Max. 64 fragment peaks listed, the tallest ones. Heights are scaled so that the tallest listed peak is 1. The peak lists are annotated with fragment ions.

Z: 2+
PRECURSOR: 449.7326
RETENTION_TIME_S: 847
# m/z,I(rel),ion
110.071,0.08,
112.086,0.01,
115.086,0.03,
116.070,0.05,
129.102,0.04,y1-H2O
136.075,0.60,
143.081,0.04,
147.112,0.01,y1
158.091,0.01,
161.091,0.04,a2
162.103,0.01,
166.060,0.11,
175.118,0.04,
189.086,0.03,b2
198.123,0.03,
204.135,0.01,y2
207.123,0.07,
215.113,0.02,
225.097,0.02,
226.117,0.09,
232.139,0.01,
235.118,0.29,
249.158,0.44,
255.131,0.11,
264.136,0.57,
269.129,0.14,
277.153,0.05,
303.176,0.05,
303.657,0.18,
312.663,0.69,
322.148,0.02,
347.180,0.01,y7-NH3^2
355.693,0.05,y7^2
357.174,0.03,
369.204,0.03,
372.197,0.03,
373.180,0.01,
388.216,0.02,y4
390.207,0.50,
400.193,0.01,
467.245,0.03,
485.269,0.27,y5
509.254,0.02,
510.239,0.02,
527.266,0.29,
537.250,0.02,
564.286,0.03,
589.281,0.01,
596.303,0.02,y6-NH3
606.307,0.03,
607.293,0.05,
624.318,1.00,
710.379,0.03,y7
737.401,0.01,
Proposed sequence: STPQPPSGK (prob. 90%)
Mods: none; Chemical formula: C38H63N11O14; Calculated monoisotopic mass: 897.4556 Da; Bonds covered: 5 of 8; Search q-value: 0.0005; Source protein: General transcription factor IIF subunit 1 (GTF2F1, P35269); Position in protein: 436-444; Species: Homo sapiens; Precursor neutral mass: 897.451 Da

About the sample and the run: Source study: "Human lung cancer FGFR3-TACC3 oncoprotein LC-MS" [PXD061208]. Sample: Homo sapiens. The sample was digested using trypsin. MS2 spectra: HCD, acquired on Orbitrap Exploris 480.